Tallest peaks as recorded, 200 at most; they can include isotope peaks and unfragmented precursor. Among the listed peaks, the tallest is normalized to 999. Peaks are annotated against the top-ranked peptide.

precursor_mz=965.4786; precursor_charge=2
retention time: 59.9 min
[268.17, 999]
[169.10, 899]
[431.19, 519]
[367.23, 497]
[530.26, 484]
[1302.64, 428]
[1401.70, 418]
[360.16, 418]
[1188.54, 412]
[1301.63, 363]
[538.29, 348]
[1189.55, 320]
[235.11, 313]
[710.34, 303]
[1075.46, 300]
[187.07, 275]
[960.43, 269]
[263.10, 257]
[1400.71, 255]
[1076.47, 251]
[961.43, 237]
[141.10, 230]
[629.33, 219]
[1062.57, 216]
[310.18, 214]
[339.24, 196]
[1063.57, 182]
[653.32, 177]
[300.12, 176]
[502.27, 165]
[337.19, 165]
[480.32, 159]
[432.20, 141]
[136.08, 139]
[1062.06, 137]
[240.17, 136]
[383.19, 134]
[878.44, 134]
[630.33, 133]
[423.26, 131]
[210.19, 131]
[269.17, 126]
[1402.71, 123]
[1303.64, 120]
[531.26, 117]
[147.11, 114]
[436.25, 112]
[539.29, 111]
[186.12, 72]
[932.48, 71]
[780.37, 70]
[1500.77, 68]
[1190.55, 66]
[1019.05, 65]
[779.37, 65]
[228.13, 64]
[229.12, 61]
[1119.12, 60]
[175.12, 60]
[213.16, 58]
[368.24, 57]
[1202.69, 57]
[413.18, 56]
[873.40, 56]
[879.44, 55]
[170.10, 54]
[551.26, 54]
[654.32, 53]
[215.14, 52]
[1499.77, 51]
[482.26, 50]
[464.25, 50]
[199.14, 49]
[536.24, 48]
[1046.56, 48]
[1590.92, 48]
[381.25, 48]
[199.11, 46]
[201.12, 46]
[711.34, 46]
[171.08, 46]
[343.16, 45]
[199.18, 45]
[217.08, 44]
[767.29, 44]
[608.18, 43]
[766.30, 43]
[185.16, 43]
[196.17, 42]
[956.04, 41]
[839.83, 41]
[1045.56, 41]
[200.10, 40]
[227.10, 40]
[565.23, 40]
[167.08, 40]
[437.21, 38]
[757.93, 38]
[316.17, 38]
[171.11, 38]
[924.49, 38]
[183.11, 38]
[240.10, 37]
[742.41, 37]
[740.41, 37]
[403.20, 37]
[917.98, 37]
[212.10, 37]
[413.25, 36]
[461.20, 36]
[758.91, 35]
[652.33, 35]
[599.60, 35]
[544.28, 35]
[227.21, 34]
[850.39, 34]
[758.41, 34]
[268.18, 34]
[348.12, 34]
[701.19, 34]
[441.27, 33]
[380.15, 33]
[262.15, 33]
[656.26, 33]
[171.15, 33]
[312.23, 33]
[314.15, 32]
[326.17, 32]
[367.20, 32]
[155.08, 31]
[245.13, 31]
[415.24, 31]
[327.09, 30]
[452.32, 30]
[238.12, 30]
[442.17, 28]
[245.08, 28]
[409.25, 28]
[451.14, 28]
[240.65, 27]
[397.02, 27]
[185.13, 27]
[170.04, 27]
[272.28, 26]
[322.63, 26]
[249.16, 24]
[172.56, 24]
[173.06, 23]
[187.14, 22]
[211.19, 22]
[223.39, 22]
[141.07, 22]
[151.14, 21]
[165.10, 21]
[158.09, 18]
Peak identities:
  147.11 y1
  310.18 y2
  423.26 y3
  538.29 y4
  653.32 y5
  710.34 y6
  873.40 y7
  960.43 y8
  1075.46 y9
  1188.54 y10
  1301.63 y11
  1400.71 y12
  1499.77 y13
  263.10 b2
  360.16 b3
  431.19 b4
  530.26 b5
  629.33 b6
  742.41 b7
  413.18 b4-H2O
  235.11 a2
  403.20 a4
  502.27 a5
  268.17 int(PAV)
  312.23 int(VVI)
  316.17 int(FPA)
  367.23 int(PAVV)
  441.27 int(VIID)
  451.14 int(YGN(deam)D)
  480.32 int(PAVVI)
  136.08 immonium Y
  269.17 int(PAV) isotope
  368.24 int(PAVV) isotope
  432.20 b4 isotope
  531.26 b5 isotope
  539.29 y4 isotope
  630.33 b6 isotope
  654.32 y5 isotope
  711.34 y6 isotope
  961.43 y8 isotope
  1076.47 y9 isotope
  1189.55 y10 isotope
  1190.55 y10 2nd isotope
  1302.64 y11 isotope
  1303.64 y11 2nd isotope
  1401.70 y12 isotope
  1402.71 y12 2nd isotope
  1500.77 y13 isotope
Possible sequences: {"DFPAVVIIDSYGN(deam)DLYK": "98%"}
Modified residues: deamidation on N13
Formula: C90H132N18O29
Error: +1.0 ppm
Matched intensity: 60%
Bond coverage: 15 of 16
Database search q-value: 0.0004
Protein match: Hydro-lyase, Fe-S type, tartrate/fumarate subfamily, beta subunit (Cthe_3091, A3DK07)
Protein positions: 158-174
Taxon: Acetivibrio thermocellus
Precursor neutral mass: 1928.943 Da
Stretches of unproven order: D1-F2

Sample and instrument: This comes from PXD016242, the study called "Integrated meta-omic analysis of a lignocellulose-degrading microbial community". Recorded for this sample: organism: SEM1b microbial consortium (Ruminiclostridium thermocellum, Coprothermobacter proteolyticus, Methanothermobacter thermautotrophicus and others); material: cells from culture; medium: spruce cellulose medium; time: 13 h. Proteins were proteolysed with trypsin. Fragment spectra were generated by HCD and measured on Q Exactive.